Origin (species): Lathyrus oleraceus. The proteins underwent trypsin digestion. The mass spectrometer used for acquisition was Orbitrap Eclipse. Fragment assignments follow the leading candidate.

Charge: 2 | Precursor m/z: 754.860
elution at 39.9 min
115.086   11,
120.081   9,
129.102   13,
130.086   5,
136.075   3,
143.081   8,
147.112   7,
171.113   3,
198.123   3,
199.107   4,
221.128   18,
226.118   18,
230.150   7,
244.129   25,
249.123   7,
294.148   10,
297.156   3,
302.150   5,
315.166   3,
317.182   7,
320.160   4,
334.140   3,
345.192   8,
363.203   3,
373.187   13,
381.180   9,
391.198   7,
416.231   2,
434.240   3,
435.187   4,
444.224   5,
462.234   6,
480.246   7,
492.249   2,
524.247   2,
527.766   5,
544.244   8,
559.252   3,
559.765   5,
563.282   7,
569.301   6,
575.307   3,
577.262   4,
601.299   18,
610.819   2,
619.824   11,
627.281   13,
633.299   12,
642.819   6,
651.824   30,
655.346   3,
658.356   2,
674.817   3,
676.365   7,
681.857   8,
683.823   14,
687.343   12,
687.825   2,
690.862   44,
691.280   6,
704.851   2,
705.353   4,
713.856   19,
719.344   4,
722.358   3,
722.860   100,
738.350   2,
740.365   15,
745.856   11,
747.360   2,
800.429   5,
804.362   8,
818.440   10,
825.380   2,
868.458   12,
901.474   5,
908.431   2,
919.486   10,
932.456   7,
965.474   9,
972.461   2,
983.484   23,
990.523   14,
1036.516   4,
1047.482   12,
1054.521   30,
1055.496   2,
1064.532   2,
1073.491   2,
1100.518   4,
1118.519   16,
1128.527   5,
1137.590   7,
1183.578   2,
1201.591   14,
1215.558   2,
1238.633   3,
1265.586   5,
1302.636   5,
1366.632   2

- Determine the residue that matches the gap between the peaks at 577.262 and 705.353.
  The gap is 128.091, which matches lysine (K), residue mass 128.095.

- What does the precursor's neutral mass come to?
  1507.705 Da; that is (m/z − 1.00728) times 2.

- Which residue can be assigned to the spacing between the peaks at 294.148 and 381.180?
  Here the gap is 87.032, a match for serine (S) with its residue mass of 87.032.

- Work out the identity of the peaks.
  115.086 a2
120.081 Imm-F
129.102 y1-H2O
130.086 y1-NH3
136.075 Imm-Y
143.081 b2
147.112 y1
226.118 b3-H2O
230.150 y2-CH4SO
244.129 b3
294.148 y2
302.150 internal-ATF-H2O
315.166 internal-ADK
317.182 y3-CH4SO
320.160 internal-ATF
334.140 internal-FAD
363.203 a4
373.187 b4-H2O
381.180 y3
391.198 b4
434.240 a5
435.187 internal-TFAD
444.224 b5-H2O
462.234 b5
480.246 y4-CH4SO
492.249 y8-CH4SO^2+
524.247 y8^2+
527.766 y9-CH4SO^2+
544.244 y4
559.252 b6-H2O
559.765 y9^2+
577.262 b6
601.299 y10-CH4SO^2+
627.281 y5-CH4SO
633.299 y10^2+
651.824 y11-CH4SO^2+
674.817 y11-H2O^2+
683.823 y11^2+
687.343 b7-H2O
691.280 y5
705.353 b7
719.344 y12^2+
722.860 parent-CH4SO^2+
740.365 y6-CH4SO
745.856 parent-H2O^2+
800.429 b8-H2O
804.362 y6
818.440 b8
868.458 y7-CH4SO
901.474 b9-CH4SO
932.456 y7
965.474 b9
983.484 y8-CH4SO
1047.482 y8
1054.521 y9-CH4SO
1100.518 y9-H2O
1118.519 y9
1128.527 b10
1201.591 y10-CH4SO
1215.558 b11
1265.586 y10
1302.636 y11-CH4SO
1366.632 y11

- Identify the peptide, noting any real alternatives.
  1. AATFADKLM[+15.9949]YSM[+15.9949]K - 0.99

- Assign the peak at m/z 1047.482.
  m/z 1047.482 is labelled y8, which refers to the last 8 residues (DKLMYSMK), charge 1+.

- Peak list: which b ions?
  b2, b3, b4, b5, b6, b7, b8, b9, b10 and b11.

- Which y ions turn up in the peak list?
  y1, y2, y3, y4, y5, y6, y7, y8, y9, y10, y11 and y12.

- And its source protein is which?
  Uncharacterized protein (KIW84_050580, A0A9D4WIW2, Pisum sativum), residues 294 to 306; the same sequence is also encoded elsewhere (other genes: 1).